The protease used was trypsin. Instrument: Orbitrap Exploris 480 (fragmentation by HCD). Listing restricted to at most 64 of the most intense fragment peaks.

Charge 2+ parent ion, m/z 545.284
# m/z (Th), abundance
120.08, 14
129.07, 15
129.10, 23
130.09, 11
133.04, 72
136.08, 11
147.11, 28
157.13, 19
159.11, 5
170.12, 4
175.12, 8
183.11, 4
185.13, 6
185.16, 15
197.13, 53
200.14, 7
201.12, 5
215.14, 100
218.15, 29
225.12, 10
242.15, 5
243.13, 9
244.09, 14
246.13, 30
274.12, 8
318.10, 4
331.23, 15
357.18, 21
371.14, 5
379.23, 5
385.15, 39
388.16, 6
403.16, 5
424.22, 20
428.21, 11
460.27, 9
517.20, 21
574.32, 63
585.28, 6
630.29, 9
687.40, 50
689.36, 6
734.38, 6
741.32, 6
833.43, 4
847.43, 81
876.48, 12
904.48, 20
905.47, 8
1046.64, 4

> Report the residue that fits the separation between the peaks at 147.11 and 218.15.
The spacing comes out at 71.04. That corresponds to alanine (A), residue mass 71.04.

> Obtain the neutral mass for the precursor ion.
Mass (neutral) 1088.553 Da, computed as (m/z − 1.00728) × 2.

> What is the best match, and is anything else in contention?
EIC[Carbamidomethyl]INEIAK
Probability correct: 99%
Alternatives: -

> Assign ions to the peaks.
129.10 [y1-H2O] | 130.09 [y1-NH3] | 133.04 [C(cam) immonium] | 147.11 [y1] | 157.13 [int IA-CO] | 185.13 [int IA] | 200.14 [y2-H2O] | 201.12 [y2-NH3] | 215.14 [a2] | 218.15 [y2] | 225.12 [b2-H2O] | 243.13 [b2] | 244.09 [int NE] | 246.13 [int IC[Carbamidomethyl]-CO] | 274.12 [int IC[Carbamidomethyl]] | 331.23 [y3] | 357.18 [int INE] | 385.15 [b3-H2O] | 388.16 [int C[Carbamidomethyl]IN] | 403.16 [b3] | 424.22 [y7²⁺] | 428.21 [int NEIA] | 460.27 [y4] | 517.20 [int C[Carbamidomethyl]INE] | 574.32 [y5] | 630.29 [b5] | 687.40 [y6] | 741.32 [b6-H2O] | 847.43 [y7]

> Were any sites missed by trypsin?
Missed sites: 0.

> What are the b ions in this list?
b2, b3 and b5.

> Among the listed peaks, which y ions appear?
y1, y2, y3, y4, y5, y6 and y7.